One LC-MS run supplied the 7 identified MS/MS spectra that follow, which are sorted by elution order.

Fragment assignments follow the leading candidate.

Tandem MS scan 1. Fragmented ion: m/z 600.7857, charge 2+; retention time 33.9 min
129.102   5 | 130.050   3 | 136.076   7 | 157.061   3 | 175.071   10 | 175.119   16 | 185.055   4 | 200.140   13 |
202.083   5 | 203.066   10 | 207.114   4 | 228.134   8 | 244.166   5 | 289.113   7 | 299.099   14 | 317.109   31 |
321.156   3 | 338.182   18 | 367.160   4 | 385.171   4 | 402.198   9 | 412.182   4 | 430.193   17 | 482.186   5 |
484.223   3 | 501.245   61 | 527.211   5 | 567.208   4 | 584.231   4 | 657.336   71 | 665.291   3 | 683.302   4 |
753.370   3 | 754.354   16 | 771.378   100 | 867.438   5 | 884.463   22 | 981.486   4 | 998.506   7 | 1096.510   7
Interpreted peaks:
136.076 immonium Y
175.071 a2
175.119 y1
185.055 b2-H2O
200.140 int(NL-CO)
202.083 int(SN)
203.066 b2
228.134 int(NL)
289.113 a3
299.099 b3-H2O
317.109 b3
321.156 y2-NH3
338.182 y2
402.198 a4
412.182 b4-H2O
430.193 b4
484.223 y3-NH3
501.245 y3
527.211 b5-NH3
584.231 b6-NH3
657.336 y5
683.302 b7-NH3
754.354 y6-NH3
771.378 y6
867.438 y7-NH3
884.463 y7
981.486 y8-NH3
998.506 y8
First choice: DSNLNGVYYR
Reliability: 0.99
Mods: none
Elemental formula: C52H77N15O18
Protein: Angiopoietin-related protein 7 (ANGPTL7, O43827)
Protein's organism: Homo sapiens
Order taken from the database: D1-S2, G6-V7

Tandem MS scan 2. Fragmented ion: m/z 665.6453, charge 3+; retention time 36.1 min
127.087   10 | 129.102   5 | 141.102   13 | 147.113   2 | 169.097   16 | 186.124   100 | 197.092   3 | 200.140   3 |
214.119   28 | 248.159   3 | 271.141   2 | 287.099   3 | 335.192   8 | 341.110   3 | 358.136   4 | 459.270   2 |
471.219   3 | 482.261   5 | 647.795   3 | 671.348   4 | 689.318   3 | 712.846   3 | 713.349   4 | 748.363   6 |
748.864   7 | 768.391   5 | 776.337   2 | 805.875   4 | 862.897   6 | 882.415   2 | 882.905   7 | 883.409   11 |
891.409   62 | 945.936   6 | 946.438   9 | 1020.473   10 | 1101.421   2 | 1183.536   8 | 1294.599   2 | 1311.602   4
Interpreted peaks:
129.102 y1-H2O
147.113 y1
186.124 a2
197.092 b2-NH3
214.119 b2
248.159 y2
271.141 b3
287.099 int(GND)
335.192 y3
358.136 int(GNDA)
482.261 y4
647.795 y11-NH3 2+
712.846 y12 2+
713.349 y12 2+ 13C
748.363 y13 2+
748.864 y13 2+ 13C
768.391 y7
805.875 y14 2+
862.897 y15 2+
883.409 y8
891.409 y16 2+
1020.473 y9
1183.536 y10
1311.602 y11
First choice: NVGNDALQYHN(deam)NTAFSTK
Reliability: 0.95
Mods: deamidation on N11
Elemental formula: C85H127N25O31
Protein: Angiopoietin-related protein 7 (ANGPTL7, O43827)
Protein's organism: Homo sapiens
Order taken from the database: N1-V2, N12-A14

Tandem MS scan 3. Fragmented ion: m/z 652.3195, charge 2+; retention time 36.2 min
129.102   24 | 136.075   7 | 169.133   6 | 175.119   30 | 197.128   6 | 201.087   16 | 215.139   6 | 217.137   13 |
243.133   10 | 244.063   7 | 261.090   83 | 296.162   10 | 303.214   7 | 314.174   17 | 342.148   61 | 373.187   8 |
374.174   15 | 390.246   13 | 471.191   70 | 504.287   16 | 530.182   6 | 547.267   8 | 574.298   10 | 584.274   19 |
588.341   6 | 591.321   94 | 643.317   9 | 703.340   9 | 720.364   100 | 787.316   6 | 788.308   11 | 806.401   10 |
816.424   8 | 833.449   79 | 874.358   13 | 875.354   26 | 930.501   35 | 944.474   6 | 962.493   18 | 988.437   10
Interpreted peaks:
175.119 y1
215.139 int(EL-CO)
243.133 int(EL)
261.090 int(ME)
296.162 y5 2+
303.214 y2
342.148 b3
374.174 int(MEL)
390.246 y3
471.191 b4
504.287 y4
547.267 y9 2+
574.298 y5-NH3
584.274 b5
591.321 y5
643.317 parent-H2O 2+
703.340 y6-NH3
720.364 y6
816.424 y7-NH3
833.449 y7
944.474 y8-H2O
962.493 y8
First choice: (pyro)-QVMELESNSKR
Reliability: 0.99
Mods: cyclisation to pyroglutamate on the N-terminus
Elemental formula: C53H90N16O20S
Protein: Angiopoietin-related protein 7 (ANGPTL7, O43827)
Protein's organism: Homo sapiens
Order taken from the database: Q1-V2

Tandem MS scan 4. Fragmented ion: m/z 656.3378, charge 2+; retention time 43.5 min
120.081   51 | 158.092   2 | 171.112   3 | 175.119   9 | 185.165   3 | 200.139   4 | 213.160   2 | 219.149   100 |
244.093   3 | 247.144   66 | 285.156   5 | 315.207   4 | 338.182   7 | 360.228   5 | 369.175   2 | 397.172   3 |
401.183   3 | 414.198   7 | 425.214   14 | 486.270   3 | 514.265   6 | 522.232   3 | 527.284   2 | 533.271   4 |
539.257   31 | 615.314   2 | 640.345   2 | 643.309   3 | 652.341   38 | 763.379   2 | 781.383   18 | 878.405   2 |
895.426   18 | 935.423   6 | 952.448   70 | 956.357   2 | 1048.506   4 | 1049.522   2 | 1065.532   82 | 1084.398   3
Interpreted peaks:
120.081 immonium F
158.092 y1-NH3
171.112 int(LG)
175.119 y1
185.165 int(VL-CO)
213.160 int(VL)
219.149 a2
244.093 int(NE)
247.144 b2
285.156 int(LGN)
338.182 y2
360.228 b3
414.198 int(LGNE)
425.214 y3
514.265 b5-NH3
522.232 y4-NH3
533.271 y9 2+
539.257 y4
643.309 b6-NH3
652.341 y5
763.379 y6-H2O
781.383 y6
878.405 y7-NH3
895.426 y7
935.423 y8-NH3
952.448 y8
1048.506 y9-NH3
1065.532 y9
First choice: FVLGNELNSYR
Reliability: 0.99
Mods: none
Elemental formula: C59H90N16O18
Protein: Angiopoietin-related protein 7 (ANGPTL7, O43827)
Protein's organism: Homo sapiens
Order taken from the database: F1-V2

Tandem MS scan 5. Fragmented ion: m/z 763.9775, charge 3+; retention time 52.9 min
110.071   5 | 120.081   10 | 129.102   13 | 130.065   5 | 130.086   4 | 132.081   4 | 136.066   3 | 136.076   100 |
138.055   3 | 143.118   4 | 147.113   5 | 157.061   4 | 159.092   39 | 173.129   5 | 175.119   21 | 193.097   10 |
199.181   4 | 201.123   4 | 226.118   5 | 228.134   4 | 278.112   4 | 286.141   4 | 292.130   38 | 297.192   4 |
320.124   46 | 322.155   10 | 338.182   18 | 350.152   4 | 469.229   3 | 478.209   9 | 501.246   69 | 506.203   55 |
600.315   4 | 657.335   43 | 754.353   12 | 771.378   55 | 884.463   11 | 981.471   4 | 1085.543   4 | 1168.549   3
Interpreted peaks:
136.076 immonium Y
159.092 immonium W
175.119 y1
228.134 int(NL)
278.112 int(YN)
322.155 int(WY-CO)
338.182 y2
350.152 int(WY)
501.246 y3
600.315 y4
657.335 y5
754.353 y6-NH3
771.378 y6
884.463 y7
981.471 y8-NH3
1085.543 y9
First choice: (ac)-YWYNC(cam)C(cam)TDSNLNGVYYR
Reliability: 0.90
Mods: acetylation on the N-terminus, carbamidomethylation on C5 and carbamidomethylation on C6
Elemental formula: C101H136N26O32S2
Protein: Angiopoietin-related protein 7 (ANGPTL7, O43827)
Protein's organism: Homo sapiens
Order taken from the database: Y1-D8, S9-N10

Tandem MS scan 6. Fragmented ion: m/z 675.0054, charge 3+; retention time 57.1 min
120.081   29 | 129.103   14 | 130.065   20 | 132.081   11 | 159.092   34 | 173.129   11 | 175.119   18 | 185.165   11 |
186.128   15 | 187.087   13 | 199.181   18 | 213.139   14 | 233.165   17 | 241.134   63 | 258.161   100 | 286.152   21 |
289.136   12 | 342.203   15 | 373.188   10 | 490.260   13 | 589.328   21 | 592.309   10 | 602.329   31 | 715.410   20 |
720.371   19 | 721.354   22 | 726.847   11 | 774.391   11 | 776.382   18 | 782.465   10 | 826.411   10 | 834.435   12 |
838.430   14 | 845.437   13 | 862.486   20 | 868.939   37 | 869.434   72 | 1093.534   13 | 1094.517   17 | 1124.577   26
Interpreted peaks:
159.092 immonium W
175.119 y1
258.161 a2
286.152 b2
373.188 b3
592.309 y5
721.354 y6
726.847 y12 2+
776.382 y13 2+
834.435 y7
869.434 y15 2+
1094.517 y9
First choice: WVSVVMQVMELESN(deam)SKR
Reliability: 0.99
Mods: deamidation on N14
Elemental formula: C87H143N23O28S2
Protein: Angiopoietin-related protein 7 (ANGPTL7, O43827)
Protein's organism: Homo sapiens
Order taken from the database: W1-V2, M6-V8, M9-E10, S13-K16

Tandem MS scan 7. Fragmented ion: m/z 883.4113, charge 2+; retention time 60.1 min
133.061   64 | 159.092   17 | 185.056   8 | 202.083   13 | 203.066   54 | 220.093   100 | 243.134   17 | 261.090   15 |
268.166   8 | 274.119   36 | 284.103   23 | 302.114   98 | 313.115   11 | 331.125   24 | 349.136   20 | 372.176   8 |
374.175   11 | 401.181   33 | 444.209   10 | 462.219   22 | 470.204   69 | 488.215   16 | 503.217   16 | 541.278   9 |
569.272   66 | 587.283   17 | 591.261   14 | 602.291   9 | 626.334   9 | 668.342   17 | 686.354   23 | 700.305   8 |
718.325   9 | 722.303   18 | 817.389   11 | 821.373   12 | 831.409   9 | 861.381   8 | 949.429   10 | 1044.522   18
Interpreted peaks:
133.061 y1
159.092 immonium W
202.083 y2-H2O
203.066 y2-NH3
220.093 y2
243.134 int(EL)
261.090 int(ME)
274.119 a2
284.103 b2-H2O
302.114 b2
331.125 y3-H2O
349.136 y3
372.176 int(ELE)
374.175 int(MEL)
401.181 b3
444.209 y4-H2O
462.219 y4
470.204 b4-H2O
488.215 b4
503.217 int(MELE)
569.272 b5-H2O
587.283 b5
591.261 y5
668.342 b6-H2O
686.354 b6
722.303 y6
817.389 b7
821.373 y7
949.429 y8
1044.522 b9
First choice: DWVSVVMQVMELESN
Reliability: 0.99
Mods: none
Elemental formula: C76H120N18O26S2
Protein: Angiopoietin-related protein 7 (ANGPTL7, O43827)
Protein's organism: Homo sapiens
Order taken from the database: D1-W2

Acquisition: Species: Homo sapiens. These are HCD spectra.